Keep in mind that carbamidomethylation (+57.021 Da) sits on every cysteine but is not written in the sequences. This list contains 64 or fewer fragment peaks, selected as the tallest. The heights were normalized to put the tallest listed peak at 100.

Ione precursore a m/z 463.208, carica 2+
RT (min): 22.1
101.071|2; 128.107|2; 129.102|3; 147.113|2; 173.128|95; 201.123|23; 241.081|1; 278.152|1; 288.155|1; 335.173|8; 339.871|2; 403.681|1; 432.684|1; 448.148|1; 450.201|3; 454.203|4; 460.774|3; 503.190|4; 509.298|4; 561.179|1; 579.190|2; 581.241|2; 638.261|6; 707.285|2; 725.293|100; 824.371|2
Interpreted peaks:
y1 +K 147.113
y2 +M 278.152
y3 +G 335.173
y4 +D 450.201
y5 +M 581.241
y6 +G 638.261
y7 +S 725.293
b2 +TV 201.123
b3 +S 288.155
y1-H2O 129.102
y7-H2O 707.285
y8-H2O 2+ 403.681
a2 173.128
prec-H2O 2+ 454.203
Sequence: TVSGMDGMK
P(correct): 99%
Formula: C36H64N10O14S2 | Explained intensity: 91% | Precursor neutral mass: 924.401 Da

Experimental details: Sample details: run type: standard. Fragmentation technique: HCD. These are synthetic peptides, not a digest.